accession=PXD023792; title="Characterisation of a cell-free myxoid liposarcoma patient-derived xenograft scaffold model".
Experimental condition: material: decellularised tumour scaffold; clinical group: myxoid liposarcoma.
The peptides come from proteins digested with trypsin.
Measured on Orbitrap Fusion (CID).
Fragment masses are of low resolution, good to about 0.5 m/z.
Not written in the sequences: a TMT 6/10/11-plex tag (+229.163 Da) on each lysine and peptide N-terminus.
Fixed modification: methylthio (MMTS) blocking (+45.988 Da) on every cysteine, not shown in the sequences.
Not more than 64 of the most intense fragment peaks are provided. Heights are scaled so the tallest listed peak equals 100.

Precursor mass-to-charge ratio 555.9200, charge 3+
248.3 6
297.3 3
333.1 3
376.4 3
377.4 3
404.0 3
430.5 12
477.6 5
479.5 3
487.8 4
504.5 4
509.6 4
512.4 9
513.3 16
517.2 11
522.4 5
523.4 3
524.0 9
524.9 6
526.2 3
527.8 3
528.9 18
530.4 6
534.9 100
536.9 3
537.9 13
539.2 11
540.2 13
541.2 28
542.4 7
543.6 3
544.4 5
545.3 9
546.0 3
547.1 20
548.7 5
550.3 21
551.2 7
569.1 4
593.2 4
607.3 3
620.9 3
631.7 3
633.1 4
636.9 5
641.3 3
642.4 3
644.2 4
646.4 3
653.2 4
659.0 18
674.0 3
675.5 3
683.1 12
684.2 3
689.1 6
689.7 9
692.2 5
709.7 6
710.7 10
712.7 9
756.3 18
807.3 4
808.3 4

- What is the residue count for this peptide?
  Peptide length = 12 residues.

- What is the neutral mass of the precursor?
  Mass (neutral) 1664.738 Da, computed as (m/z − 1.00728) × 3.

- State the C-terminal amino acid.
  Arginine, symbol R.

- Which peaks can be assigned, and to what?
  550.3 precursor-H2O+++
513.3 b7++
430.5 y7++
710.7 b10++
512.4 y4
692.2 b4
807.3 b5
593.2 b3
641.3 y5

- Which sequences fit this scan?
  TM[Oxidation]DVDM[Oxidation]AEEHAR - 99%

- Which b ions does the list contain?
  b3, b4, b5, b7 and b10.

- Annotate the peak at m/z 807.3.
  m/z 807.3 is identified as b5, representing the first 5 residues (TMDVD), charge 1+.

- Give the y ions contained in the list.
  y4, y5 and y7.

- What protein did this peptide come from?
  Melanoma-associated antigen D4 (MAGED4, Q96JG8), residues 618 to 629.